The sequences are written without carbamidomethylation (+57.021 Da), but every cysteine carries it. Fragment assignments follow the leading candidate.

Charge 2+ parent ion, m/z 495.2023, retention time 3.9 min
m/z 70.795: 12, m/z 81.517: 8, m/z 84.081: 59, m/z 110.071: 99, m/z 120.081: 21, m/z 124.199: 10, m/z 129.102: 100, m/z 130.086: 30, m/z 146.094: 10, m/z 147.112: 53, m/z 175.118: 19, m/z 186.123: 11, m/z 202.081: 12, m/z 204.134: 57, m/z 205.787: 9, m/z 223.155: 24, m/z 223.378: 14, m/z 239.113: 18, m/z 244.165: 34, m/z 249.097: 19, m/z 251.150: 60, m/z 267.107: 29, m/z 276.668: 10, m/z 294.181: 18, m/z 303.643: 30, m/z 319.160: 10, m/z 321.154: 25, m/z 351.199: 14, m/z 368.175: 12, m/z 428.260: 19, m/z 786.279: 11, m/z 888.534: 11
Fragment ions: immonium K-NH3 = 84.081, immonium H = 110.071, y1-H2O = 129.102, y1-NH3 = 130.086, y1 = 147.112, y2-H2O = 186.123, y2 = 204.134, a2 = 239.113, b2-H2O = 249.097, b2 = 267.107, y3 = 319.160
Call: HEESGMDGK, probability 95%
Mods: none | Elemental formula: C38H60N12O17S | Calculated mass: 988.3920 Da | Mass error: -2.0 ppm | Bonds covered: 4 of 8 | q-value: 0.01 | Source protein: Coiled-coil domain-containing protein 138 (CCDC138, Q96M89) | Position in protein: 375-383 | Taxon: Homo sapiens | Measured neutral mass: 988.390 Da | Residues whose order the peaks leave open: H1-E2, E3-M6

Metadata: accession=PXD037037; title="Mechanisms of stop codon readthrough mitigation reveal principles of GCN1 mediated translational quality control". Species listed for the study: Caenorhabditis elegans and Homo sapiens. Protein digestion was performed with trypsin. The instrument in this experiment was Q Exactive HF; ions were fragmented by HCD.